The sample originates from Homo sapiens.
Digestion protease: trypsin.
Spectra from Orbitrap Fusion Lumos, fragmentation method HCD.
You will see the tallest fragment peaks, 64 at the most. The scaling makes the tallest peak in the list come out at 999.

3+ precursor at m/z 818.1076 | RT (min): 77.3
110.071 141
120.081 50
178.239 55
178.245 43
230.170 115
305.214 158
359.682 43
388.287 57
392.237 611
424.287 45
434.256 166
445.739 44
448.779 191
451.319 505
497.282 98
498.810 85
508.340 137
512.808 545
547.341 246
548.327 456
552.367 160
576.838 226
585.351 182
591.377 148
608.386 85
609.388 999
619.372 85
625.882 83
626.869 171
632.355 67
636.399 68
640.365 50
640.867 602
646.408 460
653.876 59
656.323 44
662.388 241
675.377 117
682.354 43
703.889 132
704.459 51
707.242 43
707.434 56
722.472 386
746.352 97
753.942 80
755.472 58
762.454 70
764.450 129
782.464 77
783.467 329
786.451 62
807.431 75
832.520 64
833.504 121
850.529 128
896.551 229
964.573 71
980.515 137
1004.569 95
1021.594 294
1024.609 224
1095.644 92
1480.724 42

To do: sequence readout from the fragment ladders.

Neutral precursor mass: 2451.301 Da, from m/z 818.1076 at charge 3+.

The y ladder begins at 19.018 (water plus a proton) and is read from the C-terminus:
y1 451.319: +432.301 = K(+304.21)
y2 552.367: +101.048 = T
y3 609.388: +57.021 = G
y4 722.472: +113.084 = L/I
y5 850.529: +128.057 = Q
y6 964.573: +114.044 = N
y7 1021.594: +57.021 = G
From the last y ion to the intact peptide (MH+): 1430.71 = a gap, not read here

b series, N-terminal end first, starting from the mass of a proton (1.007):
b1 434.256: +433.249 = E with the terminal +304.21
b2 547.341: +113.085 = L/I
b3 646.408: +99.067 = V
b4 783.467: +137.059 = H
b5 896.551: +113.084 = L/I
b6 1024.609: +128.058 = Q
b7 1095.644: +71.035 = A

b 1095.644 plus y 1021.594 differs from the neutral mass plus two protons by 336.08 = a gap, not read here

Putting the steps together: (+304.21)-ELVHLQA{336.08}GNQLGTK(+304.21). This is not a full sequence. Mass does not tell L from I, so L stands for either.

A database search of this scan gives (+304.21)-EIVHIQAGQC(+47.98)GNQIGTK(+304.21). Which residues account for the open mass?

- GQC(+47.98): calculated 336.074, observed 336.08
Calculated mass 2451.304 Da; observed 2451.301 Da.

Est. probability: 90%
Matched peaks: 451.319 [y1] | 552.367 [y2] | 609.388 [y3] | 722.472 [y4] | 850.529 [y5] | 964.573 [y6] | 1021.594 [y7] | 434.256 [b1] | 547.341 [b2] | 646.408 [b3] | 783.467 [b4] | 392.237 [b4^2] | 896.551 [b5] | 448.779 [b5^2] | 1024.609 [b6] | 512.808 [b6^2] | 1095.644 [b7] | 548.327 [b7^2] | 576.838 [b8^2] | 640.867 [b9^2] | 591.377 [y3-18] | 704.459 [y4-18] | 832.520 [y5-18] | 833.504 [y5-17] | 1004.569 [y7-17] | 632.355 [b9-17^2] | 755.472 [a4] | 110.071 [imm H] | 305.214 [intact tag]